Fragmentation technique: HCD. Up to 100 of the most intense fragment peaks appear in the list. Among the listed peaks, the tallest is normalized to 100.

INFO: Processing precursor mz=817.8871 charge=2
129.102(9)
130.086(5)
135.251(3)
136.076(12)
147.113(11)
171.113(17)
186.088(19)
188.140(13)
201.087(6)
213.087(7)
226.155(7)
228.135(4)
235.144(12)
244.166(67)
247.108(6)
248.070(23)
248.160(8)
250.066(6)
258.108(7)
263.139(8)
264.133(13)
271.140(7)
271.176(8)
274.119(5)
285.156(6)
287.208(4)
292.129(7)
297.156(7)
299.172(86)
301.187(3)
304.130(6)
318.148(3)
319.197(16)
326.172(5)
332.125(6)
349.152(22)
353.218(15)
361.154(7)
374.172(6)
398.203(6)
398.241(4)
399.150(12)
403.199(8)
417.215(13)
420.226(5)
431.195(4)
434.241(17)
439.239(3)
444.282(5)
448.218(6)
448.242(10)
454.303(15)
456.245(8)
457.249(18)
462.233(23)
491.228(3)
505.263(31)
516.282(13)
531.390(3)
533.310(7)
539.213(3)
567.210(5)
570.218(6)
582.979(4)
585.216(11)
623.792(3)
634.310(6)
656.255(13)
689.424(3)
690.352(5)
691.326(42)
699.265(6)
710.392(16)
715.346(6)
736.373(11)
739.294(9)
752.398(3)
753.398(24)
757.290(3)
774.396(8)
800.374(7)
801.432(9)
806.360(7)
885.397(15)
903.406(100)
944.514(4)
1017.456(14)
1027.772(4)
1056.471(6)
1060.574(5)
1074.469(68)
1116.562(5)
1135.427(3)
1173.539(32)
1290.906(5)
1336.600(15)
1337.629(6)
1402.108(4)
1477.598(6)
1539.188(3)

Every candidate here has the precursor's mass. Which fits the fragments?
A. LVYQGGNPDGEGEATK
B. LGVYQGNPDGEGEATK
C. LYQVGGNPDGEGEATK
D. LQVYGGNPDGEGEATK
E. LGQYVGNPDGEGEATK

E, i.e. LGQYVGNPDGEGEATK. Matched fragment ions of the b and y series: 11 for A, 12 for B, 11 for C, 11 for D and 16 for E.

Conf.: 99%
Fragment assignments: y1 = 147.113, y2 = 248.160, y3 = 319.197, y4 = 448.242, y5 = 505.263, y6 = 634.310, y7 = 691.326, y8 = 806.360, y9 = 903.406, y10 = 1017.456, y11 = 1074.469, y12 = 1173.539, y13 = 1336.600, b2 = 171.113, b3 = 299.172, b4 = 462.233, y1-H2O = 129.102, y1-NH3 = 130.086, y3-H2O = 301.187, y9-H2O = 885.397, b7-NH3 = 715.346, a3 = 271.176, a4 = 434.241, internal GQ = 186.088, internal EA = 201.087, internal PD = 213.087, internal YV-CO = 235.144, internal GEA = 258.108, internal YV = 263.139, internal QY-CO = 264.133, internal VGN = 271.140, internal QY = 292.129, internal GQY = 349.152, internal PDGE = 399.150, internal GQYV = 448.218, internal PDGEGE = 585.216, imm. Y = 136.076